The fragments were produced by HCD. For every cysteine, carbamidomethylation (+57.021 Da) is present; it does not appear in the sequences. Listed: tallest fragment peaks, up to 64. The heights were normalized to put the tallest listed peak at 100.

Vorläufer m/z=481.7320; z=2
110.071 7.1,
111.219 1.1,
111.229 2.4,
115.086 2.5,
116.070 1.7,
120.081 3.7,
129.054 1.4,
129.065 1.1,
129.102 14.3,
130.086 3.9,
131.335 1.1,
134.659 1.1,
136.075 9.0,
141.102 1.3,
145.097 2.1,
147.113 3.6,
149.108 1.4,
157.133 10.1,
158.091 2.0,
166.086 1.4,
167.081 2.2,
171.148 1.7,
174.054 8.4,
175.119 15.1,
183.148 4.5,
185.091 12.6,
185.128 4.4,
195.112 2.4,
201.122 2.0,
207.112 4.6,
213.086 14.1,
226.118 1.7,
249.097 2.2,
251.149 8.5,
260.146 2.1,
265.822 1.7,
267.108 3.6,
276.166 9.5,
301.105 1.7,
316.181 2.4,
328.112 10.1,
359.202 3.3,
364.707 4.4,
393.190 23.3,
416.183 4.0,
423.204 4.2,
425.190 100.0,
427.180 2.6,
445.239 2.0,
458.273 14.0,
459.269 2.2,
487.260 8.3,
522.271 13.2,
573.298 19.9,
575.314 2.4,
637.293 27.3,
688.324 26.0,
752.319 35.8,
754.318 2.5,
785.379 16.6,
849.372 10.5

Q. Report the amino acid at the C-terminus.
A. R, that is, arginine.

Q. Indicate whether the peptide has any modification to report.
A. Yes, it carries oxidation on M6.

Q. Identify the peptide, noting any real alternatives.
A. {"IPDDVM(ox)TR": "almost certain"}

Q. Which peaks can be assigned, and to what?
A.
m/z 425.190: y7^2
m/z 752.319: y6
m/z 637.293: y5
m/z 688.324: y6-64
m/z 393.190: y7-64^2
m/z 573.298: y5-64
m/z 785.379: y7-64
m/z 175.119: y1
m/z 213.086: internal-PD
m/z 458.273: y4-64
m/z 522.271: y4
m/z 185.091: internal-PD-28
m/z 849.372: y7
m/z 328.112: internal-PDD
m/z 276.166: y2
m/z 183.148: a2
m/z 423.204: y3
m/z 416.183: y7-18^2
m/z 359.202: y3-64
m/z 427.180: internal-PDDV
m/z 158.091: y1-17

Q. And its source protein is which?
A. GTP:AMP phosphotransferase AK3, mitochondrial (AK3, Q9UIJ7), residues 66 to 73.

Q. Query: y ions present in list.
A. y1, y2, y3, y4, y5, y6 and y7.

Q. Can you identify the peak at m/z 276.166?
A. mz=276.166; ion=y2; description=the last 2 residues (TR), charge 1+